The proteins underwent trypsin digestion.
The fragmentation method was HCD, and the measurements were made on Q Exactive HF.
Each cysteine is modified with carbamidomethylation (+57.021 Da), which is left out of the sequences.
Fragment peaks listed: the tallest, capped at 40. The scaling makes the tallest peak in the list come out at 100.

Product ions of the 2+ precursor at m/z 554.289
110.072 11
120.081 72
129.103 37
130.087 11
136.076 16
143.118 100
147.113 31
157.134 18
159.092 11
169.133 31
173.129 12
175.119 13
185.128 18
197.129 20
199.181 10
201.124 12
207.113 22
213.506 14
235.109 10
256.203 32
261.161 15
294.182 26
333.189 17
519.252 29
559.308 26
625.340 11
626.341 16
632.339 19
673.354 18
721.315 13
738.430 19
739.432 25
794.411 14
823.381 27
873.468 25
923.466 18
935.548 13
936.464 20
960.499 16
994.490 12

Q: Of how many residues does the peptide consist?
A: It has 10 residues.

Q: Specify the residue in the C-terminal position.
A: K (lysine).

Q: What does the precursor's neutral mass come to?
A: Take the m/z, subtract 1.00728, multiply what remains by 2, and you get 1106.563 Da.

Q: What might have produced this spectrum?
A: FSSLNPDLSK
Estimated confidence: 99%

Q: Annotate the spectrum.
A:
120.081: immonium F
129.103: y1-H2O
130.087: y1-NH3
147.113: y1
207.113: a2
235.109: b2
559.308: y5
673.354: y6
873.468: y8
960.499: y9

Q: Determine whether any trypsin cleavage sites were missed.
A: The peptide contains none.